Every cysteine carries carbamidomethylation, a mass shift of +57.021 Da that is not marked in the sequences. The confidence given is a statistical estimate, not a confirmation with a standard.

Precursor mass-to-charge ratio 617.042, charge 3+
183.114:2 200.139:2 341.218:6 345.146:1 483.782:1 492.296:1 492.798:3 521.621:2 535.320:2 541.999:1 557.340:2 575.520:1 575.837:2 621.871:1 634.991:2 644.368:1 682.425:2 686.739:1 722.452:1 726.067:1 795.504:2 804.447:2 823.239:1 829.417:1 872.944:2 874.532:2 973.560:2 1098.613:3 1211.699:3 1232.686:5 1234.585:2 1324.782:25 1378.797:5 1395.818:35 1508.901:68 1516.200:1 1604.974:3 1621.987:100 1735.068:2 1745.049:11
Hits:
1) NIIIALIDRLALFAHR (secure)
Modified residues: none
Formula: C86H145N25O20
Calculated monoisotopic mass: 1848.1098 Da
Bonds covered: 8 of 15
Species: Mus musculus
Residues the ladder does not order: R9-R16
Annotation: a2 = 200.139, b3 = 341.218, y8-17(2+) = 483.782, y8(2+) = 492.296, y9 = 1098.613, y10 = 1211.699, y11 = 1324.782, y12-17 = 1378.797, y12 = 1395.818, y13 = 1508.901, y14-17 = 1604.974, y14 = 1621.987, y15 = 1735.068

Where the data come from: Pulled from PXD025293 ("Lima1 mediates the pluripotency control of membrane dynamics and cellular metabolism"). Derived from Mus musculus. Recorded for this sample: treatment: proximity-dependent biotinylation of Lima1 interactors; extract: anti-biotin antibody enrichment of biotinylated peptides. For digestion, trypsin was used. The instrument in this experiment was timsTOF Pro. Processing: isotope clusters collapsed and converted to charge 1; other peaks left as measured.